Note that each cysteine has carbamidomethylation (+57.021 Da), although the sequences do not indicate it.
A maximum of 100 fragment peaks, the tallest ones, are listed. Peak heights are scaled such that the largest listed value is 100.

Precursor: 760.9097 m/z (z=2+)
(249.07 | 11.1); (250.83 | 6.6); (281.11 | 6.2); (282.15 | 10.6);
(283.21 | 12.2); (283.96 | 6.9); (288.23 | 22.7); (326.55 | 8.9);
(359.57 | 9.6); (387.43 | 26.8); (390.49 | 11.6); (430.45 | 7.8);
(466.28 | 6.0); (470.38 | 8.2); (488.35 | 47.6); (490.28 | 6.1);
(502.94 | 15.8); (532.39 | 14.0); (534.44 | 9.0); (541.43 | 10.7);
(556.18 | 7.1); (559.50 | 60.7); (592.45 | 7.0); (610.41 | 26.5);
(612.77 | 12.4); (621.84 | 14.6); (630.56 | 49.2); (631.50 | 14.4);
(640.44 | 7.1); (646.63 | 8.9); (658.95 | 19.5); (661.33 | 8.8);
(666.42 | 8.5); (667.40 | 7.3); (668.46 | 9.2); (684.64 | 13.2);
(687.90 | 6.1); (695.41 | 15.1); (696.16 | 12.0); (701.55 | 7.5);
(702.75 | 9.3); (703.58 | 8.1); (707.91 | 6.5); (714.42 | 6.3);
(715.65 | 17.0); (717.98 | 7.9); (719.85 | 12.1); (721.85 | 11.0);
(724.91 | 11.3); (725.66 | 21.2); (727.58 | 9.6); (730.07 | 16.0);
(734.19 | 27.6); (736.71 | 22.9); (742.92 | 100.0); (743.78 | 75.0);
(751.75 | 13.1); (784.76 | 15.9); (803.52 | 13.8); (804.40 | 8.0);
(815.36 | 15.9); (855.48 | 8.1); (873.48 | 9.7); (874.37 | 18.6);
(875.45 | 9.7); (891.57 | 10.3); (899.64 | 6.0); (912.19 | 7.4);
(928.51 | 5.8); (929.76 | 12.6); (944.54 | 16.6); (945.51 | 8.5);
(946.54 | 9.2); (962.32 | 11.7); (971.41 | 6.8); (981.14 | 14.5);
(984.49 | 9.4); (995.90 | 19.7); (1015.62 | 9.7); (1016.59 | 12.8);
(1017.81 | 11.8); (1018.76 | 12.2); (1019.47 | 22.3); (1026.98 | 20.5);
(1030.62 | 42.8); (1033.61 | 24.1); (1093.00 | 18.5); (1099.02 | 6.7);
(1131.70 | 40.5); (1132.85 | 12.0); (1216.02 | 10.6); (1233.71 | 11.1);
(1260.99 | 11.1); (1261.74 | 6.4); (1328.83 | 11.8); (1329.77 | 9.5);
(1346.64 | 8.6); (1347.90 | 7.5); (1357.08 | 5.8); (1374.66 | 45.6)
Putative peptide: LFETTNNAAATVIR
ID confidence: 99%
Modified residues: none | Molecular formula: C66H109N19O22 | Error: +3.5 ppm | Backbone bonds with an ion: 10 of 13 | Residues the ladder does not order: L1-E3
Annotation:
y2	288.23
y3	387.43
b3	390.49
y4-18	470.38
y4	488.35
y5-18	541.43
y5	559.50
b5	592.45
y6	630.56
y6 isotope	631.50
y7	701.55
b7-17	803.52
b7-17 isotope	804.40
b8-18	873.48
b8	891.57
y9	929.76
b9-18	944.54
b10-18	1015.62
b10-17	1016.59
y10	1030.62
b10	1033.61
y11	1131.70
y11 isotope	1132.85
b12	1233.71
b13-18	1328.83
b13	1346.64

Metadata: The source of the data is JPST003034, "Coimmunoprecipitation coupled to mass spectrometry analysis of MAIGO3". The sample material stems from Arabidopsis thaliana. Coimmunoprecipitation of GFP-MAIGO3 from Arabidopsis, followed by LC-MS/MS on an LTQ Orbitrap. Protein cleavage by trypsin. Data were collected on LTQ Orbitrap. Fragment m/z values are accurate only to about 0.5.